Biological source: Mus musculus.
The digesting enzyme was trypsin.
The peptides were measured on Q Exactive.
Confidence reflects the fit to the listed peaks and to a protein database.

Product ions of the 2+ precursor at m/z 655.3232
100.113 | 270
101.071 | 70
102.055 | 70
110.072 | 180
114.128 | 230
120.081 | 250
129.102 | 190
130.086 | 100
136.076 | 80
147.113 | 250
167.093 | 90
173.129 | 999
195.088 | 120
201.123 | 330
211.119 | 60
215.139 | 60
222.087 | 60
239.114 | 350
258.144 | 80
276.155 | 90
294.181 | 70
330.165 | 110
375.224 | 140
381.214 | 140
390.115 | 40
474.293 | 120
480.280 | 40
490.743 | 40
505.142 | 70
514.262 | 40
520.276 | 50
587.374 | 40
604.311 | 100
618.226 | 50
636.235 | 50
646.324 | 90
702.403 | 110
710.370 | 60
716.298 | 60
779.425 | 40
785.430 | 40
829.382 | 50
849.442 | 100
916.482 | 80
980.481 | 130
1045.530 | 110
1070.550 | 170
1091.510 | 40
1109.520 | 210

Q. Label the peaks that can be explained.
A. 147.113 -> y1, 276.155 -> y2, 375.224 -> y3, 474.293 -> y4, 587.374 -> y5, 702.403 -> y6, 849.442 -> y7, 980.481 -> y8, 490.743 -> y8^2, 1109.520 -> y9, 201.123 -> b2, 330.165 -> b3, 129.102 -> y1-18, 130.086 -> y1-17, 258.144 -> y2-18, 916.482 -> y8-64, 1045.530 -> y9-64, 1091.510 -> y9-18, 173.129 -> a2, 646.324 -> p-18^2, 102.055 -> imm E

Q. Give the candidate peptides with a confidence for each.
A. SIEMM(+15.99)DIVVEK, probability 0.95

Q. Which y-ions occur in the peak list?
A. y1, y2, y3, y4, y5, y6, y7, y8 and y9.